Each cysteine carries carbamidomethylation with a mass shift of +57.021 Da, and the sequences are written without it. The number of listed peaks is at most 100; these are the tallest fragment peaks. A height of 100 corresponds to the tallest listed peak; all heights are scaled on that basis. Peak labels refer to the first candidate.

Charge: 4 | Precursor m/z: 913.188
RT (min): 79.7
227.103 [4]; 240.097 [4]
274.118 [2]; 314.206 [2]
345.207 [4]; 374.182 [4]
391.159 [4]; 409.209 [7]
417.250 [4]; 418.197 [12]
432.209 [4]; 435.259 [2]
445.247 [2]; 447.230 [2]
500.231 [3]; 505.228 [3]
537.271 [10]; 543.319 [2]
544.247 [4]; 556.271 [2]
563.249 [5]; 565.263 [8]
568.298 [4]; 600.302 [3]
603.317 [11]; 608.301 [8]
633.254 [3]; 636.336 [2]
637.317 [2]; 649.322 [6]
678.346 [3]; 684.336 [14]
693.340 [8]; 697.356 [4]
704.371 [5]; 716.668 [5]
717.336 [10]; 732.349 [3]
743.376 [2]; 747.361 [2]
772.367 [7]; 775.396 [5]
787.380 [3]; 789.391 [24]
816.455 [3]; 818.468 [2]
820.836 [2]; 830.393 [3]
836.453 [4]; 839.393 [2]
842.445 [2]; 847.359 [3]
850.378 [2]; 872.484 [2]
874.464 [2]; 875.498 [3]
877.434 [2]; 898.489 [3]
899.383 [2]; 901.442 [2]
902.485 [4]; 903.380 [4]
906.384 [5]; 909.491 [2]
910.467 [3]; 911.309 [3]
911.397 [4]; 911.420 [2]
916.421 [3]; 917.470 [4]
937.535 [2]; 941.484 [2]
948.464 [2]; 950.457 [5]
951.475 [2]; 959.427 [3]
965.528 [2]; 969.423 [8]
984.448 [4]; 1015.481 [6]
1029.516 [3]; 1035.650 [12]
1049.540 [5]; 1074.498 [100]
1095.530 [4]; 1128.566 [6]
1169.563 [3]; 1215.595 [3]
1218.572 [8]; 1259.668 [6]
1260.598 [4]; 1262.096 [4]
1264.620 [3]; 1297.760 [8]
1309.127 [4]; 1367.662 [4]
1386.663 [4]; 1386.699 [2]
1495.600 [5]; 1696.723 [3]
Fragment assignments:
internal-DQF: 391.159
y4: 568.298
b5: 603.317
y17+++: 716.668
b6-NH3: 772.367
b6: 789.391
y6: 830.393
y7: 959.427
y15++: 969.423
b8: 1015.481
y17++: 1074.498
b9: 1128.566
b10: 1215.595
y22-H2O++: 1309.127
b12-NH3: 1386.663
y11: 1495.600
Interpretation: LVDQFWPEISTSVPIIESLYEDEEFDQHQR (confidence 0.90)
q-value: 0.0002

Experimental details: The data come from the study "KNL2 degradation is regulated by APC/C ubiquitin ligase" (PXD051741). Taxon: Arabidopsis thaliana. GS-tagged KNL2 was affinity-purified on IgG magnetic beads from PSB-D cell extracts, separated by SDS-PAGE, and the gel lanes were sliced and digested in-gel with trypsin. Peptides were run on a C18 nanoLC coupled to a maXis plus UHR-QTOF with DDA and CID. The sample: extract: IgG bead affinity purification, in-gel tryptic digest. The protease here was trypsin. MS used: maXis.